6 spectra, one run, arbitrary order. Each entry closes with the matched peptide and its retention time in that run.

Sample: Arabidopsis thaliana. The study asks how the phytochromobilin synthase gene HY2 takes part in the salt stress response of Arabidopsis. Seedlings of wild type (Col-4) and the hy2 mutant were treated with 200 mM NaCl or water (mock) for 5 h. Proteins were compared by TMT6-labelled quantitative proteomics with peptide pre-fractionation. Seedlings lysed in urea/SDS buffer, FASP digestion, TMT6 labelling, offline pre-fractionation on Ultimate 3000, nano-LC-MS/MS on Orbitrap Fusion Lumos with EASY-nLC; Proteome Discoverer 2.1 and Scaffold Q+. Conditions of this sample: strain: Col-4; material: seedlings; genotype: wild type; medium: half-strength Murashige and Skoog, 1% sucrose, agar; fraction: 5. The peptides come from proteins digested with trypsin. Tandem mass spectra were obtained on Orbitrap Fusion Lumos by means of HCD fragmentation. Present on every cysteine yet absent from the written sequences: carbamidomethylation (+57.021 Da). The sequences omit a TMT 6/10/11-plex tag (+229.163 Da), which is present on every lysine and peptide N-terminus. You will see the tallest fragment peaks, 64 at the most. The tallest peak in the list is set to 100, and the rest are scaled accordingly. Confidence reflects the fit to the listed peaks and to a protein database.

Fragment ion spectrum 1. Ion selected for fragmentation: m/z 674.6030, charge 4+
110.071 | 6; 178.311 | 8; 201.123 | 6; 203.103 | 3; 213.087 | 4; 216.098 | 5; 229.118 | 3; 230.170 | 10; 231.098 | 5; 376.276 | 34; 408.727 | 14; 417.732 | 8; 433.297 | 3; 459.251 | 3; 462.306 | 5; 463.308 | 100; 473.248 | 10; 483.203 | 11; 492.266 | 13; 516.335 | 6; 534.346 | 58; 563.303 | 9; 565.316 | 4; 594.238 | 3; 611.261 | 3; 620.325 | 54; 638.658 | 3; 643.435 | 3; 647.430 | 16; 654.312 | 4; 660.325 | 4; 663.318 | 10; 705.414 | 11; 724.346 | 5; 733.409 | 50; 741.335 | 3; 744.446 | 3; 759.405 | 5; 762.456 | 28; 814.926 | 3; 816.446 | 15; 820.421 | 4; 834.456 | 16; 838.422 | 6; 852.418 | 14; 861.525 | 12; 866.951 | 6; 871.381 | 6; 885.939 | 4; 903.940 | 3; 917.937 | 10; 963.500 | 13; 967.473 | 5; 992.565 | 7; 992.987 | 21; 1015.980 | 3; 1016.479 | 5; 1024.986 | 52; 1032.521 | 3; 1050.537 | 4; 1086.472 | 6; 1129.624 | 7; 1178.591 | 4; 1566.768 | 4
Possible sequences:
1. FDAGLTESQM[Oxidation]IQHMVDLASK - 0.99
Peak assignments: 110.071 = immonium H; 201.123 = internal DL-CO; 203.103 = internal TE-CO; 213.087 = internal TE-H2O; 216.098 = internal SQ; 229.118 = internal DL; 230.170 = intact tag; 231.098 = internal TE; 376.276 = y1; 463.308 = y2; 483.203 = internal HMVD; 492.266 = b2; 516.335 = y3-H2O; 534.346 = y3; 563.303 = b3; 565.316 = y8++; 620.325 = b4; 647.430 = y4; 705.414 = a5; 733.409 = b5; 744.446 = y5-H2O; 759.405 = y11++; 762.456 = y5; 814.926 = y12-NH3++; 816.446 = b6-H2O; 834.456 = b6; 852.418 = b13++; 861.525 = y6; 866.951 = y13++; 917.937 = b14++; 963.500 = b7; 967.473 = b15++; 992.565 = y7; 1015.980 = b16-H2O++; 1016.479 = b16-NH3++; 1024.986 = b16++; 1032.521 = b8-H2O; 1050.537 = b8; 1129.624 = y8; 1178.591 = b9; 1566.768 = b12
Elution time: 97.7 minutes

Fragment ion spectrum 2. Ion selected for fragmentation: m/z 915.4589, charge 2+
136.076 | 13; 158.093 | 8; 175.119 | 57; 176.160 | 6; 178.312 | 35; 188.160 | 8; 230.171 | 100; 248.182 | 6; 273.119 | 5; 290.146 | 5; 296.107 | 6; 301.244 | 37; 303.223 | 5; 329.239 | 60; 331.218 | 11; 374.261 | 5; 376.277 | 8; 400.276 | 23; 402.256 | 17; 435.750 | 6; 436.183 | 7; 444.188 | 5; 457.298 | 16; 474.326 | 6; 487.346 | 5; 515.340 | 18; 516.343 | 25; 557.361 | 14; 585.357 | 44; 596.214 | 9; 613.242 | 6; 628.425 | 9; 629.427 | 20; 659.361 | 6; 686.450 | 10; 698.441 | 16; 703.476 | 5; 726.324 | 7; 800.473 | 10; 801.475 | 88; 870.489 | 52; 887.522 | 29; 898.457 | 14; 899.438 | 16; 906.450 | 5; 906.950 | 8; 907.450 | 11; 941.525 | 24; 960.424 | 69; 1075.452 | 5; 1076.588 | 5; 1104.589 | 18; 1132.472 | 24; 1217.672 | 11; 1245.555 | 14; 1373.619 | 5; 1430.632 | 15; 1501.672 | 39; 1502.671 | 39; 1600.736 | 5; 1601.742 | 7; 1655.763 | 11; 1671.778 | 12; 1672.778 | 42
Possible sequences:
1. VAGQIGDAYLCYDR - 0.99
Peak assignments: 136.076 = immonium Y; 158.093 = y1-NH3; 175.119 = y1; 230.171 = intact tag; 273.119 = y2-NH3; 290.146 = y2; 301.244 = a1; 329.239 = b1; 400.276 = b2; 436.183 = y3-NH3; 457.298 = b3; 557.361 = a4; 585.357 = b4; 596.214 = y4-NH3; 613.242 = y4; 698.441 = b5; 726.324 = y5; 870.489 = b7; 906.450 = p-H2O++; 906.950 = p-NH3++; 907.450 = p-NH3++ iso1; 941.525 = b8; 960.424 = y7; 1075.452 = y8; 1076.588 = a9; 1104.589 = b9; 1132.472 = y9; 1217.672 = b10; 1245.555 = y10; 1373.619 = y11; 1430.632 = y12; 1501.672 = y13; 1502.671 = y13 iso1
Elution time: 73.6 minutes

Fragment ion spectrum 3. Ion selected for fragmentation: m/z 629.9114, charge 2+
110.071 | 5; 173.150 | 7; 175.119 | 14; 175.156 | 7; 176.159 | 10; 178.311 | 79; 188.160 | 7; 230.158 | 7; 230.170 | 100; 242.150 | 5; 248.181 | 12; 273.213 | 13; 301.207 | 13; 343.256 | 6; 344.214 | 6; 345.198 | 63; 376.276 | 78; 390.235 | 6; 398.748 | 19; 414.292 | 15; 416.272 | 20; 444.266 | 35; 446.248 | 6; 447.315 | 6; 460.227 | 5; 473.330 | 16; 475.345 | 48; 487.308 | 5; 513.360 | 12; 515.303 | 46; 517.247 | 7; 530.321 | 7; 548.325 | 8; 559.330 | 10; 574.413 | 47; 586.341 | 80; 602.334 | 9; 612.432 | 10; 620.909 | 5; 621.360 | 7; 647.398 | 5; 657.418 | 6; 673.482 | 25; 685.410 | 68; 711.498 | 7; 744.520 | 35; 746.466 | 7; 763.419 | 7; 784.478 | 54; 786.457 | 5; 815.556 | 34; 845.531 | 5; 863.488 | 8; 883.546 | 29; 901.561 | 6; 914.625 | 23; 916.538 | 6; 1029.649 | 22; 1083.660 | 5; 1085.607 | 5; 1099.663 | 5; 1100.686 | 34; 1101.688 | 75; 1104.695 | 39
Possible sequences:
1. DVAAVVVK - 0.99
Peak assignments: 230.170 = intact tag; 242.150 = internal VAA; 345.198 = b1; 376.276 = y1; 416.272 = a2; 444.266 = b2; 475.345 = y2; 487.308 = a3; 515.303 = b3; 574.413 = y3; 586.341 = b4; 620.909 = p-H2O++; 657.418 = a5; 673.482 = y4; 685.410 = b5; 744.520 = y5; 784.478 = b6; 815.556 = y6; 883.546 = b7; 914.625 = y7
Elution time: 52.6 minutes

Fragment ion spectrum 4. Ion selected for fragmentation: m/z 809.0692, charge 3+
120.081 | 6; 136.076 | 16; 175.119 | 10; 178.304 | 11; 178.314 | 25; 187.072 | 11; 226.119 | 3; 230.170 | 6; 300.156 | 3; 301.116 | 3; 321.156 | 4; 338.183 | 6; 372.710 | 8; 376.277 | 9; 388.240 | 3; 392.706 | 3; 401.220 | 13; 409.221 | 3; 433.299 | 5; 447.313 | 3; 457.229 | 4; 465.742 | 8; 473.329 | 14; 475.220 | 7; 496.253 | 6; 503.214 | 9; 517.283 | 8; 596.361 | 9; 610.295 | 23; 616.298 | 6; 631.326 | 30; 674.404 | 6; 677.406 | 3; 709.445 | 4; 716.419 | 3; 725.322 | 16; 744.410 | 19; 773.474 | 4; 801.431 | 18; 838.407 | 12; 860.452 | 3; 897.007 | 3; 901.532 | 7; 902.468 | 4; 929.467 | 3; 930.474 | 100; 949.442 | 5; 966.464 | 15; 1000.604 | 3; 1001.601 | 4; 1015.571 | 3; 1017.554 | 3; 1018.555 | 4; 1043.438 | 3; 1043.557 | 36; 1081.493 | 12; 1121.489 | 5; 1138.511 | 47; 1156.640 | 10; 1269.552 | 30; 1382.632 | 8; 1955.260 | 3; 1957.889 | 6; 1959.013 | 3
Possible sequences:
1. SAENLGELLMGDQIDNSAYR - 0.99
Peak assignments: 136.076 = immonium Y; 175.119 = y1; 187.072 = internal GE; 230.170 = intact tag; 300.156 = internal LGE; 301.116 = internal GDQ; 321.156 = y2-NH3; 338.183 = y2; 388.240 = b2; 409.221 = y3; 475.220 = y8-NH3++; 496.253 = y4; 517.283 = b3; 610.295 = y5; 631.326 = b4; 716.419 = a5; 725.322 = y6; 744.410 = b5; 801.431 = b6; 838.407 = y7; 930.474 = b7; 949.442 = y8-NH3; 966.464 = y8; 1043.557 = b8; 1081.493 = y9; 1121.489 = y10-NH3; 1138.511 = y10; 1156.640 = b9; 1269.552 = y11; 1382.632 = y12
Elution time: 96.6 minutes

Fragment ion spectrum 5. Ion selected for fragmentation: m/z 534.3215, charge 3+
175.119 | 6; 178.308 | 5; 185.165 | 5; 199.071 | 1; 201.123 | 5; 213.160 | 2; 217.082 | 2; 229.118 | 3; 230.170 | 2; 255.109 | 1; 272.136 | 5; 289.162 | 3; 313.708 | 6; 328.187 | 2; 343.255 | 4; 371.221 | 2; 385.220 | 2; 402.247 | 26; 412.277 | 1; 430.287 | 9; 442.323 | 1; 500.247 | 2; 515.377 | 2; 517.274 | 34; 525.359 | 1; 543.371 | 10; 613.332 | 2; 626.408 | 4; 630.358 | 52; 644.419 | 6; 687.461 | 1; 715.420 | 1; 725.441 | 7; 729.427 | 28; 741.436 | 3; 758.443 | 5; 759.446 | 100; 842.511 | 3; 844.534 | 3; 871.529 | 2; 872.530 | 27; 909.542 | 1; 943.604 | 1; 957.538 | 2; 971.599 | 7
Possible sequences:
1. LSLTDIVIDINR - 0.99
Peak assignments: 175.119 = y1; 185.165 = internal IV-CO; 199.071 = internal TD-H2O; 201.123 = internal SL; 213.160 = internal IV; 217.082 = internal TD; 229.118 = internal DI; 230.170 = intact tag; 272.136 = y2-NH3; 289.162 = y2; 328.187 = internal DIV; 343.255 = b1; 385.220 = y3-NH3; 402.247 = y3; 412.277 = b2-H2O; 430.287 = b2; 500.247 = y4-NH3; 515.377 = a3; 517.274 = y4; 525.359 = b3-H2O; 543.371 = b3; 613.332 = y5-NH3; 626.408 = b4-H2O; 630.358 = y5; 644.419 = b4; 729.427 = y6; 741.436 = b5-H2O; 759.446 = b5; 842.511 = y7; 844.534 = a6; 872.530 = b6; 943.604 = a7; 957.538 = y8; 971.599 = b7
Elution time: 101.9 minutes

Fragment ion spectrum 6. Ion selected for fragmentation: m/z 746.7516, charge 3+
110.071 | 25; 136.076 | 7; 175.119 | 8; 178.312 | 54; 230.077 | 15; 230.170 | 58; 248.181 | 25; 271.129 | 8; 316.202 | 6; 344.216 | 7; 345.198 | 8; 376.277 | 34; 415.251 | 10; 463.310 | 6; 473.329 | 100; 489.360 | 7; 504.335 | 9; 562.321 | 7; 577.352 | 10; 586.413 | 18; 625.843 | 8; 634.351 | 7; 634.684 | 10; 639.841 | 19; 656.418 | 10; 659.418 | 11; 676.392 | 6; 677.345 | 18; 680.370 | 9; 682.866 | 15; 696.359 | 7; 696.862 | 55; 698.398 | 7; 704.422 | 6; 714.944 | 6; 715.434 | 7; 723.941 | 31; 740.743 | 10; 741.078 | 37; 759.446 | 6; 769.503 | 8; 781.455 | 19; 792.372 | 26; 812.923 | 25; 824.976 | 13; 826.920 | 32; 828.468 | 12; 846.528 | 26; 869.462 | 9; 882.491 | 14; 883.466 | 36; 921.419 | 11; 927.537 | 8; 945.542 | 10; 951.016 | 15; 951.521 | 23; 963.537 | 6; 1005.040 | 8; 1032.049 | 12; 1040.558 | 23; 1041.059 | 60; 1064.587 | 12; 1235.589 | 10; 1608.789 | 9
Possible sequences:
1. NAFDDEKNPYLPK - 0.99
Peak assignments: 136.076 = immonium Y; 230.170 = intact tag; 344.216 = b1; 376.277 = y1; 415.251 = b2; 473.329 = y2; 562.321 = b3; 586.413 = y3; 639.841 = b7++; 659.418 = y7++; 677.345 = b4; 696.862 = b8++; 715.434 = y8-NH3++; 723.941 = y8++; 740.743 = p-H2O+++; 741.078 = p-NH3+++; 781.455 = y9++; 792.372 = b5; 826.920 = b10++; 846.528 = y5; 883.466 = b11++; 921.419 = b6
Elution time: 66.2 minutes